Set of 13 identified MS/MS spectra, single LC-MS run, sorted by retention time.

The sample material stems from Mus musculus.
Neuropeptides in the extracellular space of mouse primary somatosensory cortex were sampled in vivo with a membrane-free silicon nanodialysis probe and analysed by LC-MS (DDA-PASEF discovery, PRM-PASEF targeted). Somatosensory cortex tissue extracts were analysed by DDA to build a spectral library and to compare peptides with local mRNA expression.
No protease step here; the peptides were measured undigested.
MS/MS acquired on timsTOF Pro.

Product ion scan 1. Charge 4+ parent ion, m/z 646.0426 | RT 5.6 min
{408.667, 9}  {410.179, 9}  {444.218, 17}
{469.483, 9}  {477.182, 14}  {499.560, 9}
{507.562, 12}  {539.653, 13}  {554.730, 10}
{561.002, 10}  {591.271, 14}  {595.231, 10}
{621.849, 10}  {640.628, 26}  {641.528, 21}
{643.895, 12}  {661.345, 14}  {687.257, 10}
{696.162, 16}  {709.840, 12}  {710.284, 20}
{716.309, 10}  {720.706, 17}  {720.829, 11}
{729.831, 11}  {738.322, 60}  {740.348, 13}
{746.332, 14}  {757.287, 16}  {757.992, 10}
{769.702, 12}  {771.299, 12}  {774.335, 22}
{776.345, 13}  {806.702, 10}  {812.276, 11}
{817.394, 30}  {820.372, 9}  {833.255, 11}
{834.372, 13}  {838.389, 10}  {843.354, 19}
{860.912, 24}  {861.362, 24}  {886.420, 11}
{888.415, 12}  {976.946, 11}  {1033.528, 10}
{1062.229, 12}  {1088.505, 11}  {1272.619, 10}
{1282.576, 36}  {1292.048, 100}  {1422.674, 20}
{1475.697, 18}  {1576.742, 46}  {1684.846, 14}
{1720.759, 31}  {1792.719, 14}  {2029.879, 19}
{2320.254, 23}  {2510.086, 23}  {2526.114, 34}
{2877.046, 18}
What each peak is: 444.22 b4, 661.35 y5, 709.84 y11++, 729.83 y12-NH3++, 774.34 b8, 817.39 y14++, 843.35 b9-H2O, 860.91 y15++, 861.36 b9, 886.42 y7-H2O, 1272.62 y10-NH3, 1475.70 y12, 1576.74 y13, 2510.09 y23
Suggested sequence: ASEREGSGSSGTGEQKEDQKEEKQ
Conf.: very likely

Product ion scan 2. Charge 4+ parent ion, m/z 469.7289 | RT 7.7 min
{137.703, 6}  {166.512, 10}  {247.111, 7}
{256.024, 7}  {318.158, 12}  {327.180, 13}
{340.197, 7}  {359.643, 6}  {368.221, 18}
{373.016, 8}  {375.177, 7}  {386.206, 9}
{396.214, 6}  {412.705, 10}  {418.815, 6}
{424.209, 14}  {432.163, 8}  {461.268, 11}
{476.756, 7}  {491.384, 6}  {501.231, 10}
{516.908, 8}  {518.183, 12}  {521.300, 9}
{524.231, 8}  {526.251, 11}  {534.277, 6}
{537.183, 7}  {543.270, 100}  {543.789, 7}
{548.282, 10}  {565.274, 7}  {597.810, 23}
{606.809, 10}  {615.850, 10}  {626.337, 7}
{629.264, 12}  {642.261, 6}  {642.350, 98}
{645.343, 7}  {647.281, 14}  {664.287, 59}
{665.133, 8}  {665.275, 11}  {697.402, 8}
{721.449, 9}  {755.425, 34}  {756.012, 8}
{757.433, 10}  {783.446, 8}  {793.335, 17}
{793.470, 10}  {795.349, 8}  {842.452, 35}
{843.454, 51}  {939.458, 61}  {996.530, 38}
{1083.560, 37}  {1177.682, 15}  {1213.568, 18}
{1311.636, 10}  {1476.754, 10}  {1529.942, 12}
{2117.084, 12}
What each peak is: 386.21 b3, 432.16 b7-NH3++, 526.25 y4-NH3, 543.27 y4, 597.81 y11-H2O++, 606.81 y11++, 642.35 y5, 664.29 b5, 755.43 y6, 793.34 b6, 842.45 y7, 996.53 y9, 1083.56 y10
Suggested sequence: KQEYDESGPSIVHRKC
Conf.: very likely

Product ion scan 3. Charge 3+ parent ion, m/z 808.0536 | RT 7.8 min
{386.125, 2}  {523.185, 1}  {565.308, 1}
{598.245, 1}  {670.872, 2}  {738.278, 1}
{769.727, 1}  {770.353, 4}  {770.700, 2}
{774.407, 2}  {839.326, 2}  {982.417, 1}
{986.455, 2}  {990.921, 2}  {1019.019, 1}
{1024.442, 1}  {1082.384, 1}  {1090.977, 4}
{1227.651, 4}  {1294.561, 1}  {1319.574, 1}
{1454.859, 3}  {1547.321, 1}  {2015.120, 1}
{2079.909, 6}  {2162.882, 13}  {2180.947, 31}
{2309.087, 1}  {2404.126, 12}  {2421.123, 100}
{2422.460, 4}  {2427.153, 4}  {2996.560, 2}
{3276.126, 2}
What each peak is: 386.13 y3, 523.19 y4, 598.25 y10++, 670.87 b12++, 738.28 y6, 770.35 y20+++, 839.33 y7, 982.42 y17-NH3++, 990.92 y17++, 1019.02 b18++, 1082.38 y9, 1090.98 y19++, 1227.65 b11, 1294.56 y11, 2079.91 y18, 2180.95 y19, 2309.09 y20
Suggested sequence: IKTVETRDGQVINETSQHHDD
Conf.: near certain

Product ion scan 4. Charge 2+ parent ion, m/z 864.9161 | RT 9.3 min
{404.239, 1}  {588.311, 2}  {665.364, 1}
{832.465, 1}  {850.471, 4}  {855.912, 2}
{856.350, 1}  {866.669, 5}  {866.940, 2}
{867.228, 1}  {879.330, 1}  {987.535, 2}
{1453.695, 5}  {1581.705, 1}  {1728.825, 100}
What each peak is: 588.31 y11++, 665.36 y6, 832.47 y8-H2O, 850.47 y8, 855.91 parent-H2O++, 987.54 y9, 1453.70 y13, 1728.83 parent
Suggested sequence: FQYDSTHGKFNGTVK
Conf.: very likely

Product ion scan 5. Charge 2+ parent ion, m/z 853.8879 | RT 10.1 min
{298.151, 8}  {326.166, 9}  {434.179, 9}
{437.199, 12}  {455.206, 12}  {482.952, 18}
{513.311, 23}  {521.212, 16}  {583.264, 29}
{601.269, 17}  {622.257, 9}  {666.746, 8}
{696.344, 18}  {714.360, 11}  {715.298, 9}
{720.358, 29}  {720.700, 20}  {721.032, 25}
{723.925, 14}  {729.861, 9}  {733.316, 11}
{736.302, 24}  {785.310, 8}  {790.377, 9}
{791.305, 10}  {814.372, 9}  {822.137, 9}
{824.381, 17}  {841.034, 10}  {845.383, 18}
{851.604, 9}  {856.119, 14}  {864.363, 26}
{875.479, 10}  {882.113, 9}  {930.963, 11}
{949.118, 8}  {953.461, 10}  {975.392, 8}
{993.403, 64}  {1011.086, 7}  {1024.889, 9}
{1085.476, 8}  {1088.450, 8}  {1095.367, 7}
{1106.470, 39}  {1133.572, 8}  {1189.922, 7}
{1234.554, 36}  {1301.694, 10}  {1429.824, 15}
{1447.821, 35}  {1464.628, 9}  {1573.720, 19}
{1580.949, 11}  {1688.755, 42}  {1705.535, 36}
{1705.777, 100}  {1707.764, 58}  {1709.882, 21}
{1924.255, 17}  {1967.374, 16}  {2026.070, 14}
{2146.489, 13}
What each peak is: 326.17 b3-H2O, 434.18 y4, 455.21 b4-H2O, 521.21 y5, 583.26 b5-H2O, 601.27 b5, 622.26 y6, 696.34 b6-H2O, 714.36 b6, 729.86 b13++, 736.30 y7, 864.36 y8, 953.46 b8-H2O, 975.39 y9-H2O, 993.40 y9, 1106.47 y10, 1234.55 y11, 1464.63 y13, 1573.72 b14
Suggested sequence: EITEQLEQNTSKGDD
Conf.: near certain

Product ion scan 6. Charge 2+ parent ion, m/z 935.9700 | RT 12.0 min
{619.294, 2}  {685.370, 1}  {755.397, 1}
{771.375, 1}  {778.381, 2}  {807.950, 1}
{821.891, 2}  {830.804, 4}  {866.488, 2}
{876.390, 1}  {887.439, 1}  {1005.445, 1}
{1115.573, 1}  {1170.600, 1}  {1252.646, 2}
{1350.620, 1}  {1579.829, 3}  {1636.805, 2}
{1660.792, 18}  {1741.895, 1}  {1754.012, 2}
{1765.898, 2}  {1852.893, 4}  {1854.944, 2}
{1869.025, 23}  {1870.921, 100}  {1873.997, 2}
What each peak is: 619.29 y6, 821.89 y15-H2O++, 866.49 b8, 876.39 y8, 887.44 y16++, 1005.45 y9, 1252.65 b11, 1579.83 b14, 1660.79 y15, 1765.90 b16, 1870.92 parent
Suggested sequence: PLPSKETIEQEKQAGES
Conf.: very likely

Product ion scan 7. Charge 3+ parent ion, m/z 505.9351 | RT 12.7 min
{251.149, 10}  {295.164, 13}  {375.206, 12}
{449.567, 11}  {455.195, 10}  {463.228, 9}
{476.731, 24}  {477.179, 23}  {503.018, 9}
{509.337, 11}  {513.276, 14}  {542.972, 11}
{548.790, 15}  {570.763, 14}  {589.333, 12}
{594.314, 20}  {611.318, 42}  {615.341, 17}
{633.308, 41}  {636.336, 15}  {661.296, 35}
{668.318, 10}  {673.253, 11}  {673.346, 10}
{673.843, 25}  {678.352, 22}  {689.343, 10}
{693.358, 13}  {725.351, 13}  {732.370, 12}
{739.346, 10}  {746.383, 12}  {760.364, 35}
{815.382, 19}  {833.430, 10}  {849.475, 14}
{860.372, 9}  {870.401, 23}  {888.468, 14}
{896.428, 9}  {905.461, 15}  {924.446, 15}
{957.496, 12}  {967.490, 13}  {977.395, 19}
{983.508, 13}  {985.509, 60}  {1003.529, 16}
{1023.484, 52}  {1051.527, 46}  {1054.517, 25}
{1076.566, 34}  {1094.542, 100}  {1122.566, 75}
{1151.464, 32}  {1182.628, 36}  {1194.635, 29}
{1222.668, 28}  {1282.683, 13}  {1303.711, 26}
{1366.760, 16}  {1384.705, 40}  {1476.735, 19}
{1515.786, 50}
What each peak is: 295.16 y2, 477.18 int. SDHH, 611.32 b11++, 673.35 y11++, 870.40 y7, 967.49 b9-H2O, 983.51 y8, 985.51 b9, 1054.52 y9, 1122.57 b10, 1182.63 y10, 1384.71 b12, 1515.79 parent
Suggested sequence: AVYKALSDHHVYL
Conf.: near certain

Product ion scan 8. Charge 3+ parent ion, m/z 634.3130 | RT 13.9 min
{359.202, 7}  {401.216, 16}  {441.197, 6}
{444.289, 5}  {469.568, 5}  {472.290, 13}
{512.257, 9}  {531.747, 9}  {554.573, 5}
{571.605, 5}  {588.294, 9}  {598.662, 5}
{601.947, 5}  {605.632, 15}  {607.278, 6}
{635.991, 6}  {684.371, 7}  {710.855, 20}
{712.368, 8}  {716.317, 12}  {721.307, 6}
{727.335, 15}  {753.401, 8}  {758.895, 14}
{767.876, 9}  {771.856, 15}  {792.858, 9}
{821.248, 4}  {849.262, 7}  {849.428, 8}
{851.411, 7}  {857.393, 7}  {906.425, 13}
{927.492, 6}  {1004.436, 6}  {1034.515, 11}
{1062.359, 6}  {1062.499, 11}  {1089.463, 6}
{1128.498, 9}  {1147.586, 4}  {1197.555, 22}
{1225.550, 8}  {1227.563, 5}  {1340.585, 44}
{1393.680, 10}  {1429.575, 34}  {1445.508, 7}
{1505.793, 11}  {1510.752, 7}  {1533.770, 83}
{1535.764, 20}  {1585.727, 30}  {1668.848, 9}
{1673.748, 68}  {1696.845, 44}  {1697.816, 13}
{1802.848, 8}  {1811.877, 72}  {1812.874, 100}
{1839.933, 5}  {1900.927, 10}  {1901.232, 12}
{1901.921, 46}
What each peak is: 359.20 b3, 472.29 b4, 684.37 b6, 710.86 b12++, 758.90 b13-NH3++, 771.86 y13++, 906.43 b15++, 927.49 b8, 1089.46 y9, 1505.79 a13, 1533.77 b13, 1668.85 a14, 1673.75 y14, 1696.85 b14, 1811.88 b15, 1812.87 b15 isotope, 1900.93 parent
Suggested sequence: VKMLPDKDCRYALYDA
Conf.: near certain

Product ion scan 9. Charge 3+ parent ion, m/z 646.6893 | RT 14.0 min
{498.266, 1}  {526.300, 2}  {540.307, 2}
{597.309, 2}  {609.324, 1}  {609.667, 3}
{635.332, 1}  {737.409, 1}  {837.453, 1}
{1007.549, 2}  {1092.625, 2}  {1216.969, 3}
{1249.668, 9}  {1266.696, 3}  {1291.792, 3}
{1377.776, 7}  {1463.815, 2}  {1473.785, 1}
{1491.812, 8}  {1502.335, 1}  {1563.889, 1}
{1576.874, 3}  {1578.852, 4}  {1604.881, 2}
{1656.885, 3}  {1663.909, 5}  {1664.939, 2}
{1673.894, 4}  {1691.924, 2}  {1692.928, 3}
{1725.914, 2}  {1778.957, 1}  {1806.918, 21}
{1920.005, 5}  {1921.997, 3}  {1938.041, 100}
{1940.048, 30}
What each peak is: 540.31 b4-NH3, 737.41 b12-H2O++, 837.45 b14-H2O++, 1007.55 b8, 1249.67 b10, 1377.78 b11, 1463.82 a12, 1473.79 b12-H2O, 1491.81 b12, 1604.88 b13, 1673.89 b14-H2O, 1691.92 b14, 1692.93 b14 isotope, 1778.96 a15, 1806.92 b15, 1938.04 parent
Suggested sequence: MRRLPPQQIEKNLSDL
Conf.: very likely

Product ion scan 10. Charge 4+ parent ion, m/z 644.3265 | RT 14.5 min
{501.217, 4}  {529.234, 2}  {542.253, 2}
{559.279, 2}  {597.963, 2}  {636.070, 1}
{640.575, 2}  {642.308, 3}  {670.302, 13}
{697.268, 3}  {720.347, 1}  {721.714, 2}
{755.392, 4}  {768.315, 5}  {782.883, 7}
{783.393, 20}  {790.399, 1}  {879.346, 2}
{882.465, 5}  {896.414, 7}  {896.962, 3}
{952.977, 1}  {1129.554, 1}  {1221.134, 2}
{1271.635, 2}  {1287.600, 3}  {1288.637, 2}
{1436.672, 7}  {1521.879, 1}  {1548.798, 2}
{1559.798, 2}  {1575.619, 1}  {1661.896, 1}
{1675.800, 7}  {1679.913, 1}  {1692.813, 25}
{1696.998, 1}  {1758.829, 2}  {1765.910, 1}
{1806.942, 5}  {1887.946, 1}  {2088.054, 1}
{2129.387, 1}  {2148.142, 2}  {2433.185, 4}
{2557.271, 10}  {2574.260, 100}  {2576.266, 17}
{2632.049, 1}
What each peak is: 529.23 int. DREQ, 542.25 b4, 597.96 y15+++, 670.30 b5, 697.27 y5, 721.71 b18+++, 768.32 y6, 782.88 y13++, 783.39 b6, 879.35 y7-NH3, 882.47 b7, 952.98 y16++, 1221.13 b20++, 1436.67 y12, 1661.90 b14-NH3, 1675.80 y14-NH3, 1692.81 y14, 1806.94 b15, 1887.95 y16-NH3, 2433.19 y20, 2574.26 parent
Suggested sequence: (ac)-VDREQLVQKARLAEQAERYDD
Conf.: near certain

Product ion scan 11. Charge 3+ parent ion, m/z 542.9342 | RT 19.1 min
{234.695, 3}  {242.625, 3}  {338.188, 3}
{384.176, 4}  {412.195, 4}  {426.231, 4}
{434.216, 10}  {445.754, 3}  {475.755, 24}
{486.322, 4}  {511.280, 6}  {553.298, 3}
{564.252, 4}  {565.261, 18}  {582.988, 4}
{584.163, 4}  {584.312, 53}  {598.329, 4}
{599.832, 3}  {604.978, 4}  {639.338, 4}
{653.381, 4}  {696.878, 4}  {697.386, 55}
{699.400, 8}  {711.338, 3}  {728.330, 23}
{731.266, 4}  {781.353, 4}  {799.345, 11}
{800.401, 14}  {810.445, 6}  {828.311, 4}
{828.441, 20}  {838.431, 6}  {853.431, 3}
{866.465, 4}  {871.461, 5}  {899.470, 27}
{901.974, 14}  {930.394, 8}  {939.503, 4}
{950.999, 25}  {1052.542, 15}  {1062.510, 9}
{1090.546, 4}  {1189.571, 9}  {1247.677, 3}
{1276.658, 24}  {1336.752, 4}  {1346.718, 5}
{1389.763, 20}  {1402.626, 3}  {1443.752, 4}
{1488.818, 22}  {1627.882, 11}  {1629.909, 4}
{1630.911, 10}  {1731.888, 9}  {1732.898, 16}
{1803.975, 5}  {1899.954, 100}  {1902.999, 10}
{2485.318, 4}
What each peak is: 434.22 y4, 565.26 y5, 584.31 b5, 697.39 b6, 728.33 y6, 781.35 y7-H2O, 799.35 y7, 810.45 b7-H2O, 828.44 b7, 899.47 b8, 930.39 y8
Suggested sequence: NRVVDLMAYMASKE
Conf.: very likely

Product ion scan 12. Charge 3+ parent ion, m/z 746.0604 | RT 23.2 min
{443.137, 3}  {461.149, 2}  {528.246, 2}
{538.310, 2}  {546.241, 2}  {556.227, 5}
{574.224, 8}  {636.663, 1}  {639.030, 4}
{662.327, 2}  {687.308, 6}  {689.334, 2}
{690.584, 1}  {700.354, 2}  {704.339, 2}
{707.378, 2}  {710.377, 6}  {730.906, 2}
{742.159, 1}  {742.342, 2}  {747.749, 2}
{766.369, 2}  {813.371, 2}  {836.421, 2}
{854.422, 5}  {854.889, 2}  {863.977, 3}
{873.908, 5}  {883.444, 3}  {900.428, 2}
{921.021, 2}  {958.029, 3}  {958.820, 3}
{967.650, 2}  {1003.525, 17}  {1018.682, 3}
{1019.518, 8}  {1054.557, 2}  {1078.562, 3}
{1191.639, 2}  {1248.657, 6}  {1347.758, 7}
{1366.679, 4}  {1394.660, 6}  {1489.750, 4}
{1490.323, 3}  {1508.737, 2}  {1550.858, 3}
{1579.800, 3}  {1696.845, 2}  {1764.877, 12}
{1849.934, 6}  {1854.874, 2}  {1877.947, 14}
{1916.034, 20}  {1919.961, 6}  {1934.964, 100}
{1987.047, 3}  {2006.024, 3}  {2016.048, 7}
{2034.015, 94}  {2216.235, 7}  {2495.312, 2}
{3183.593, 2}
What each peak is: 443.14 b4-H2O, 461.15 b4, 556.23 b5-H2O, 574.22 b5, 662.33 b12++, 687.31 b6, 689.33 b13-NH3++, 854.42 b16++, 1347.76 y14-NH3, 1366.68 a13, 1394.66 b13, 1489.75 b14-H2O, 1764.88 b17, 1877.95 b18, 1934.96 b19, 2016.05 b20-H2O, 2034.02 b20
Suggested sequence: ESDELIGQKVSHALAEGLGVIA
Conf.: very likely

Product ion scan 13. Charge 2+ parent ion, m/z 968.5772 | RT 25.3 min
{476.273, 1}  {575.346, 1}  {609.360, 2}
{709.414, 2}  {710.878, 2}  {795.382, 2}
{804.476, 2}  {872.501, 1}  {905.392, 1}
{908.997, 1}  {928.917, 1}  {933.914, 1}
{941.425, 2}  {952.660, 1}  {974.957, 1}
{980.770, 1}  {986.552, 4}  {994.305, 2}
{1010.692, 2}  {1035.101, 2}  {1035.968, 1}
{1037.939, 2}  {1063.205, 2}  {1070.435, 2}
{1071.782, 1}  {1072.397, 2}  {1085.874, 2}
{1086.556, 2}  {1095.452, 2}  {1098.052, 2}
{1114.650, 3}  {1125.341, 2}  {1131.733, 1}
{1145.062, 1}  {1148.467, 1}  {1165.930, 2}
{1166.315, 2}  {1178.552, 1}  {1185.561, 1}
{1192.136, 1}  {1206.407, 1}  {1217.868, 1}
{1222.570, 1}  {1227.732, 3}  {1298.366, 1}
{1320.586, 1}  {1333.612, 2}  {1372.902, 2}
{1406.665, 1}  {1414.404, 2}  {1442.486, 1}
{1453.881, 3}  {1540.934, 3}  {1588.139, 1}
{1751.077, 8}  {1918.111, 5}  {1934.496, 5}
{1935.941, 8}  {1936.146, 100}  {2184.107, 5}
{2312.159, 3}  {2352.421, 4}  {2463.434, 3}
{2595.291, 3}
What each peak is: 476.27 y4, 575.35 y5, 709.41 b7, 872.50 y8, 986.55 y9, 1114.65 y10, 1227.73 y11, 1453.88 y13, 1540.93 y14, 1751.08 y16, 1936.15 parent
Suggested sequence: GQPLSLLLKNSPLVSRLT
Conf.: very likely